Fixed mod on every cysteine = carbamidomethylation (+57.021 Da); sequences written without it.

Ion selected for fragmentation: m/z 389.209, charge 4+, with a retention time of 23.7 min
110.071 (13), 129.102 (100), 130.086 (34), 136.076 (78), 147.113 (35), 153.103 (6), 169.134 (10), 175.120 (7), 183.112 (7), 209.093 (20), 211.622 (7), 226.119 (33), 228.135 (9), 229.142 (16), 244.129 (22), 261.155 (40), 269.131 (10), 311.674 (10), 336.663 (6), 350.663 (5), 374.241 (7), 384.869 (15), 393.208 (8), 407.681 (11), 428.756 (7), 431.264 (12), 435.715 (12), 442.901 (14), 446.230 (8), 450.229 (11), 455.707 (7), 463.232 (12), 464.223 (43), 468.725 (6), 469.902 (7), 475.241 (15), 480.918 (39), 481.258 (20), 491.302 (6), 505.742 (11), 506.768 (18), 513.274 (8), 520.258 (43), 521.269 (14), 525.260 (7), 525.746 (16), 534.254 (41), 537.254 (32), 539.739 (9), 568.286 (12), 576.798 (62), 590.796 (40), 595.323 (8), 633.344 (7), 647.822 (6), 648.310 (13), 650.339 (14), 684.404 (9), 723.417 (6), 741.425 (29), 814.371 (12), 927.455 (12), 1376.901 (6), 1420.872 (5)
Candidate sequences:
#1 LNERHYGGLT[-18.0106]GLNK - 0.85
#2 none of these - 0.15
PTMs: dehydration on T10 | Intensity explained: 54% | Backbone bonds with an ion: 11 of 13 | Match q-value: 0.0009 | Neutral mass: 1552.807 Da
Peak annotations: 110.07 (imm(H)), 129.10 (y(1)-H2O), 130.09 (y(1)-NH3), 136.08 (imm(Y)), 147.11 (y(1)), 228.14 (b(2)), 244.13 (y(2)-NH3), 261.16 (y(2)), 374.24 (y(3)), 431.26 (y(4)), 435.72 (b(7)²⁺), 442.90 (y(12)³⁺), 455.71 (b(8)-NH3²⁺), 464.22 (b(8)²⁺), 469.90 (b(13)³⁺), 480.92 (y(13)³⁺), 513.27 (b(4)), 521.27 (y(10)²⁺), 537.25 (int(NERH)), 590.80 (b(11)²⁺), 650.34 (b(5)), 684.40 (y(7)), 723.42 (y(8)-H2O), 741.43 (y(8)), 927.46 (b(8))

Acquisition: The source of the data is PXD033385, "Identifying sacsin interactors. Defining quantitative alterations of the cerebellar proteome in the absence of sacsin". Species listed for the study: Homo sapiens and Mus musculus. Conditions of this sample: strain: C57BL/6; material: cerebellum; genotype: wild type; extract: whole tissue lysate (8 M urea); method: Orbitrap Exploris 480. Digestion protease: trypsin. These are HCD spectra.